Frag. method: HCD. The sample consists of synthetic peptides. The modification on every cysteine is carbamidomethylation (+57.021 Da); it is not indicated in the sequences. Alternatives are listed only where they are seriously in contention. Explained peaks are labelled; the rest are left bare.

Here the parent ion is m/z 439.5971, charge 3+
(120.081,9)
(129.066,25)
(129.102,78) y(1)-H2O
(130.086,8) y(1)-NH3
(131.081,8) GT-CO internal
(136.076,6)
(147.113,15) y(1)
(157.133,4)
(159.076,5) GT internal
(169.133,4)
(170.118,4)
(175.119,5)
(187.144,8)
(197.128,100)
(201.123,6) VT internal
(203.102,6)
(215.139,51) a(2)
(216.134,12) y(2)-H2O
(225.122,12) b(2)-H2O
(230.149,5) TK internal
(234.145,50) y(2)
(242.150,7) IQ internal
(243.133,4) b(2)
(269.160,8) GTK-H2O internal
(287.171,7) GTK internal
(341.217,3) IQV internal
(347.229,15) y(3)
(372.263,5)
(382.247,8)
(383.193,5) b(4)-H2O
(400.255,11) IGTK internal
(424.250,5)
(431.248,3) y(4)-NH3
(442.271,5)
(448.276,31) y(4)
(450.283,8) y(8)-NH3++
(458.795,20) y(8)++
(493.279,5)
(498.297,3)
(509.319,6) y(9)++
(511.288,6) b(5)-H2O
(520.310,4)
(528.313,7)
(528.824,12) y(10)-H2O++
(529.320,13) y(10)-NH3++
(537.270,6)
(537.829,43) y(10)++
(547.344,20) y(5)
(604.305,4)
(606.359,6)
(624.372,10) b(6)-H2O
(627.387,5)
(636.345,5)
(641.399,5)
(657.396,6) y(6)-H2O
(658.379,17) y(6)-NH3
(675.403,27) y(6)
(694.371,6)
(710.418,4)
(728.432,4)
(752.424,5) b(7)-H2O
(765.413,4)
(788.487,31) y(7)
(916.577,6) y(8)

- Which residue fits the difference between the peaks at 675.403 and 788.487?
  Observed 113.084, residue mass 113.084, matched to leucine or isoleucine (L/I).

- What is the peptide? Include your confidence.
  EIGTKIQVTISK, probability 99%

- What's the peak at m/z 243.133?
  Assignment for m/z 243.133: b(2), i.e. the first 2 residues (EI), charge 1+.